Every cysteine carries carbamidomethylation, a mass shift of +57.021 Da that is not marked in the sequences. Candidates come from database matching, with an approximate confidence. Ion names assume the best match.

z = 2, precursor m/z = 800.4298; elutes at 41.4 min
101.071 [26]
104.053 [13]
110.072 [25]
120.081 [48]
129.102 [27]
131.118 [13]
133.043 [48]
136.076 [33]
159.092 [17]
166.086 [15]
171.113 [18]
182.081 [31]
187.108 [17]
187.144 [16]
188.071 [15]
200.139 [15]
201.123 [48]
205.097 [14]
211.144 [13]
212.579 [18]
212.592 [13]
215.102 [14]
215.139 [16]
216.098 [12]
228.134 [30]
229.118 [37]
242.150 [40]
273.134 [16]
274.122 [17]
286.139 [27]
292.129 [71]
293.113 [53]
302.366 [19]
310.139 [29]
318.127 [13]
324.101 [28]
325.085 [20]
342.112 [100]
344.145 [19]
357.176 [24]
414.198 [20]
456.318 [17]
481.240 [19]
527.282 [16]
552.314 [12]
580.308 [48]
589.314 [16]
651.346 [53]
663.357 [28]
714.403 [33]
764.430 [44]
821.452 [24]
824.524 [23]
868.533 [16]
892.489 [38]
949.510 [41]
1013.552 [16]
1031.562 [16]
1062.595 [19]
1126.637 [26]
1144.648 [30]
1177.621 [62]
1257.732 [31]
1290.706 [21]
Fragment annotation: 182.081 y1, 310.139 y2, 215.139 b2, 481.240 b4, 580.308 b5, 651.346 b6, 764.430 b7, 821.452 b8, 892.489 b9, 949.510 b10, 1062.595 b11, 1177.621 b12, 589.314 b12^2, 1290.706 b13, 292.129 y2-H2O, 293.113 y2-NH3, 187.144 a2, 552.314 a5, 242.150 internal ALG, 286.139 internal GLD, 357.176 internal DLQ, 101.071 imm(Q), 110.072 imm(H), 136.076 imm(Y)
Best match: LTEHVALGAGLDLQY 0.90
Modified residues: none
Molecular formula: C72H114N18O23
Calculated monoisotopic mass: 1598.8304 Da
Matched intensity: 45%
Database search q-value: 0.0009
Measured neutral mass: 1598.845 Da
Peptide ends: one end was not made by the enzyme
Stretches of unproven order: L1-T2, E3-H4

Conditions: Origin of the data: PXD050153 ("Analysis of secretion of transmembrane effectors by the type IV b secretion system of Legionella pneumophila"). Sample organism: Legionella pneumophila. Proteins were cut into peptides with trypsin. MS/MS on Q Exactive, fragmentation by HCD.